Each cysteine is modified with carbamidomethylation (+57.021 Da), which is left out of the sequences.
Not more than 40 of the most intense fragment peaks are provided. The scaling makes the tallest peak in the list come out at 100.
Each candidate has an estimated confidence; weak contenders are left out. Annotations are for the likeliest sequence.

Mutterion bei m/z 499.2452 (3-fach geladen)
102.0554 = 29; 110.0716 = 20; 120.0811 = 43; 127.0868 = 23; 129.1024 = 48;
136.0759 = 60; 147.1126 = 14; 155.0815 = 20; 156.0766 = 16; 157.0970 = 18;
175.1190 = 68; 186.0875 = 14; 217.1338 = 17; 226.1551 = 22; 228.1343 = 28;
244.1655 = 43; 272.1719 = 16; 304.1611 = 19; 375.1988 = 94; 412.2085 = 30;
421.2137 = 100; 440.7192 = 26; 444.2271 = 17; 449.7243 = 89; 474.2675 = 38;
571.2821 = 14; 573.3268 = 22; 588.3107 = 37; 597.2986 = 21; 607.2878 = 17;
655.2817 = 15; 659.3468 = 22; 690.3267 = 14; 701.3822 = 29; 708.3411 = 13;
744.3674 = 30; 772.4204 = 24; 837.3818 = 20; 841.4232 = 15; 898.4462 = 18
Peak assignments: 102.06 = imm E, 136.08 = imm Y, 157.10 = b3++, 175.12 = y1, 226.16 = b2, 304.16 = y2, 375.20 = y3, 444.23 = b4, 474.27 = y4, 571.28 = y5-NH3, 588.31 = y5, 607.29 = b5, 659.35 = y6, 690.33 = b6-H2O, 708.34 = b6, 837.38 = b7
Possible identities:
1. KPSMYTEANVAER, probability 99%
Calculated mass: 1494.7137 Da
Explained intensity: 41%
Backbone bonds with an ion: 11 of 12
From protein: Uncharacterized protein (CHLRE_13g573500v5, A8HSW0)
Residues: 87-99
Stretches of unproven order: K1-P2
Probably mixed in: VGPFDHTPK (2+, m/z 499.26): 147.11 = y1, 244.17 = y2, 597.30 = y5, 744.37 = y6, 841.42 = y7, 898.45 = y8

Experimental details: The sample comes from Chlamydomonas reinhardtii. Sample details: strain: 21gr (CC-1690, mt+); genotype: wild type; material: cilia. Digestion was done with trypsin. Which instrument and fragmentation? Q Exactive HF and HCD.